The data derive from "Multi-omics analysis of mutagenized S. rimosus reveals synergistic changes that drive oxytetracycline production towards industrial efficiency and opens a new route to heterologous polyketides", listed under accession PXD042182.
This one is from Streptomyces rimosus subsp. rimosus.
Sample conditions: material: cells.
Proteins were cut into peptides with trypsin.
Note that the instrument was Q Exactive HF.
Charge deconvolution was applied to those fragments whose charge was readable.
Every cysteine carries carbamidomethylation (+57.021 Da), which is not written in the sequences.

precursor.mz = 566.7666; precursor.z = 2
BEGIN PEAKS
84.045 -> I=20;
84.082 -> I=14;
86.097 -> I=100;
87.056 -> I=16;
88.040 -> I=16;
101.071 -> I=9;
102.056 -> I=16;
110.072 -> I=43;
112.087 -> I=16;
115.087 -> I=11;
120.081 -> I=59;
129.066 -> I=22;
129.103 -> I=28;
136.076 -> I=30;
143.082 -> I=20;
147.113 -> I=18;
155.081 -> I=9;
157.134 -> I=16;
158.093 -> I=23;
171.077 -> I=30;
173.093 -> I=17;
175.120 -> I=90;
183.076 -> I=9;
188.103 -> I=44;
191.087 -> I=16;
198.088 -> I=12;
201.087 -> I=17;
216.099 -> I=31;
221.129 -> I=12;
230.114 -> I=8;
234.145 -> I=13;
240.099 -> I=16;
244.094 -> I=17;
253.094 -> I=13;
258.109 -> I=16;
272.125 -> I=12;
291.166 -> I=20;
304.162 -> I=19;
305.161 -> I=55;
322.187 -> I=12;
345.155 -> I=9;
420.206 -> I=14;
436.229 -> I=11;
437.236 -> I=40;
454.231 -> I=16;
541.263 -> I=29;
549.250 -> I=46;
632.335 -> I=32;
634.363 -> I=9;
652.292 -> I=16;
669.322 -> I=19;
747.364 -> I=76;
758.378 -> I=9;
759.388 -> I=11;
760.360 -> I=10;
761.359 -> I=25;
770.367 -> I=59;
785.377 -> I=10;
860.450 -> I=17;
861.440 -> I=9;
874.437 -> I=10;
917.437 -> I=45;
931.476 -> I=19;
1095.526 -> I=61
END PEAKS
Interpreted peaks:
147.113 y(1) +K
234.145 y(2) +S
291.166 y(3) +G
454.231 y(4) +Y
541.263 y(5) +S
669.322 y(6) +Q
770.367 y(7) +T
917.437 y(8) +F
216.099 b(2) +NT
129.103 y(1)-H2O
652.292 y(6)-NH3
198.088 b(2)-H2O
345.155 b(3)-H2O
87.056 a(1)
188.103 a(2)
84.045 immonium Q-NH3
84.082 immonium K-NH3
101.071 immonium Q
120.081 immonium F
136.076 immonium Y
Top candidate: NTFTQSYGSK
Chance of being right: 0.99
Formula: C49H73N13O18
Theoretical neutral mass: 1131.5197 Da
Matched intensity: 32%
Bond coverage: 8 of 9
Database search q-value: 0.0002
Source protein: Trehalase (SRIMR7_32315, A0ABY3Z963)
Location: 476-485
Residues the ladder does not order: N1-T2